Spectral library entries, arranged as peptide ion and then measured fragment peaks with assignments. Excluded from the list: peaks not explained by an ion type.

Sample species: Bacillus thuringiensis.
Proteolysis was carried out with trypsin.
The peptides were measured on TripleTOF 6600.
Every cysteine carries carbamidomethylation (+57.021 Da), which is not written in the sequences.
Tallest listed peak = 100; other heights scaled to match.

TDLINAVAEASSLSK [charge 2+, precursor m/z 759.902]
• 1076.557   100.0 y_11
• 792.409   51.2 y_8
• 330.169   41.7 b_3
• 891.475   40.0 y_9
• 721.378   30.5 y_7
• 217.081   25.6 b_2
• 962.519   21.9 y_10
• 1189.642   20.1 y_12
• 628.330   17.3 b_6
• 592.330   12.5 y_6
• 611.299   10.2 b_6-NH3
• 521.293   9.7 y_5
• 443.250   7.6 b_4
• 129.101   7.5 y_1-H2O
• 285.153   6.9 internal NAV
• 557.294   6.3 b_5
• 540.263   5.8 b_5-NH3
• 1058.544   5.8 y_11-H2O
Certainty: confident